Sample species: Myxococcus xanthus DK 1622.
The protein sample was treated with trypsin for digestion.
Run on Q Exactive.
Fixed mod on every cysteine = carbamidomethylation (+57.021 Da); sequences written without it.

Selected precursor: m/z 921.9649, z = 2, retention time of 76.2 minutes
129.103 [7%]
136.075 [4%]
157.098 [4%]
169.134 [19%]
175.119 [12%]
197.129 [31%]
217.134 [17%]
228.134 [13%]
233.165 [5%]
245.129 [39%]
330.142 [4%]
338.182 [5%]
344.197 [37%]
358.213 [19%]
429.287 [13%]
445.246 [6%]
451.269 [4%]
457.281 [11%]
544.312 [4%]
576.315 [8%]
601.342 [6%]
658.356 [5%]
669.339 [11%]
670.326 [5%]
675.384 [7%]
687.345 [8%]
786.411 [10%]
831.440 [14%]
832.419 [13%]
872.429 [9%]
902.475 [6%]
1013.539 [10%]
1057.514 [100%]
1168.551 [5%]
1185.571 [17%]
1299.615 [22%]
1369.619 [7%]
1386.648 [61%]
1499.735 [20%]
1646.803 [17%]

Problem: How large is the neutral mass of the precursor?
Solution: (m/z − 1.00728) × 2 = 1841.915 Da.

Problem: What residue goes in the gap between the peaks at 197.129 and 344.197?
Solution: Difference 147.068, in line with phenylalanine (F) (residue mass 147.068).

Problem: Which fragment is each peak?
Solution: y1 +R = 175.12 | y2 +Y = 338.18 | y3 +L = 451.27 | y5 +SM = 669.34 | y8 +PQY = 1057.51 | y9 +Q = 1185.57 | y10 +N = 1299.62 | y11 +S = 1386.65 | y12 +I = 1499.74 | y13 +F = 1646.80 | y14^2 +P = 872.43 | b2 +VP = 197.13 | b3 +F = 344.20 | b4 +I = 457.28 | b5 +S = 544.31 | b6 +N = 658.36 | b7 +Q = 786.41 | y9-NH3 = 1168.55 | y11-NH3 = 1369.62 | a2 = 169.13 | a4 = 429.29 | internal PF-CO = 217.13 | internal PF = 245.13 | internal SNQ = 330.14 | internal PFI = 358.21 | internal PFIS = 445.25 | internal PFISNQ = 687.35 | imm(Y) = 136.08

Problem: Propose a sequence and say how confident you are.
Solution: VPFISNQPQYSMLYR
Est. probability: 0.99
Other candidates: -

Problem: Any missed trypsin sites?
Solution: It has none.

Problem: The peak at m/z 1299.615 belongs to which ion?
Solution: The ion at m/z 1299.615 is y10, corresponding to the last 10 residues (NQPQYSMLYR), charge 1+.

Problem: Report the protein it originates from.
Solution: Oxidoreductase, aldo/keto reductase family (MXAN_6482, Q1CYB9), residues 170 to 184.